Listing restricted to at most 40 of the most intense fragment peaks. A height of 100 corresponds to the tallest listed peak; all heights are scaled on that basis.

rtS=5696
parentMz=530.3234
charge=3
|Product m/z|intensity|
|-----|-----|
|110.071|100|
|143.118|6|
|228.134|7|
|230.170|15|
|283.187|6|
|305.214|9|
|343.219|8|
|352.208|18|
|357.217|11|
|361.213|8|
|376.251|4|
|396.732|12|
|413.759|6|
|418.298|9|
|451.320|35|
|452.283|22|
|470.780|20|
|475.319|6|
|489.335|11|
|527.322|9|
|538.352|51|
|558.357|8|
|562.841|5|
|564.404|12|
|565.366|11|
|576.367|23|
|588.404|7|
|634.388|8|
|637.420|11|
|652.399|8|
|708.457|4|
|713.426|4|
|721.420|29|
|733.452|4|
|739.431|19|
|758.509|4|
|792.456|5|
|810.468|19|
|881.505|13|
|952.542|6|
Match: (+304.21)-FLSSAAAVSK(+304.21) 99%
Modifications: a TMTpro tag on the N-terminus and a TMTpro tag on K10; Molecular formula: C60[13C]14H123N13[15N]4O20; Theoretical neutral mass: 1587.9481 Da; Error: +0.1 ppm; Share of listed intensity explained: 44%; Bonds covered: 9 of 9; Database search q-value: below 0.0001; Observed mass: 1587.948 Da
Annotation: y2 at 538.352, y1 at 451.320, b4-18 at 721.420, b1 at 452.283, b4 at 739.431, b5 at 810.468, b6 at 881.505, y3 at 637.420, b2 at 565.366, whole tag at 305.214, b3-18 at 634.388, b3 at 652.399, b7 at 952.542, b5-18 at 792.456, y4 at 708.457

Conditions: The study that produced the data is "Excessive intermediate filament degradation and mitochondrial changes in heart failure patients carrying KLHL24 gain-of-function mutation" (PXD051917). Organism of origin: Homo sapiens. Proteolysis: trypsin. The spectra come from Orbitrap Exploris 480, and fragmentation was by HCD.